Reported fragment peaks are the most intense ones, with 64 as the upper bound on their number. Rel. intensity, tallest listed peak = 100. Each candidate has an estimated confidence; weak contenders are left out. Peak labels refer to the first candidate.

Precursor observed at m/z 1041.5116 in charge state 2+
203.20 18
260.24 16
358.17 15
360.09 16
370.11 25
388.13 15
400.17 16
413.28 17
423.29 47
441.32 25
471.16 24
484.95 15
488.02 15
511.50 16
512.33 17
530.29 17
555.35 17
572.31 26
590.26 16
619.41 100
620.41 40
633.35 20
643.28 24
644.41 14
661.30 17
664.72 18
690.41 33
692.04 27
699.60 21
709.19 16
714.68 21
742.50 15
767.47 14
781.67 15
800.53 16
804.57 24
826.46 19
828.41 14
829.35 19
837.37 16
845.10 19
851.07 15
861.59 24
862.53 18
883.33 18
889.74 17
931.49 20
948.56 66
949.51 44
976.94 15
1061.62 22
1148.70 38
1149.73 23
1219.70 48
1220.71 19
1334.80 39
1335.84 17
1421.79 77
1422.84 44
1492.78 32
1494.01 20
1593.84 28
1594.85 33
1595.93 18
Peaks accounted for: 260.24 y2 +LK, 423.29 y3 +Y, 619.41 y5 +PV, 690.41 y6 +A, 804.57 y7 +N, 948.56 y9 +SG, 1061.62 y10 +I, 1148.70 y11 +S, 1219.70 y12 +A, 1334.80 y13 +D, 1421.79 y14 +S, 1492.78 y15 +A, 1593.84 y16 +T, 203.20 b2 +AM, 590.26 b7, 661.30 b8 +A, 400.17 b5-H2O, 471.16 b6-H2O, 572.31 b7-H2O, 643.28 b8-H2O, 633.35 a8, 861.59 y8 or y18²⁺, 931.49 y9-NH3 or y20-H2O²⁺, 620.41 y5+i, 949.51 y9+i, 1149.73 y11+i, 1220.71 y12+i, 1335.84 y13+i, 1422.84 y14+i, 1594.85 y16+i
Suggested sequence: AMTGGATASDASISGNAPVYLK (0.99)
Explained intensity: 63%
From protein: cellulase (Ccel_2442, B8I606)
Protein positions: 140-161
Observed mass: 2081.009 Da
Stretches of unproven order: A1-M2, T3-A6, S14-G15, P18-V19, L21-K22

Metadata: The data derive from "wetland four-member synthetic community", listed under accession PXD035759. Conditions of this sample: organism: Ruminiclostridium cellulolyticum + Desulfovibrio vulgaris + Methanospirillum hungatei + Methanosaeta concilii; strain: H10 + Hildenborough + JF-1 + GP6; material: cells (quad-culture cell pellet); medium: modified VM medium with 10 g/L cellulose. Digestion protease: trypsin. Fragmentation: HCD; instrument: LTQ Orbitrap Elite. The fragment scans are low resolution (about ±0.5 m/z).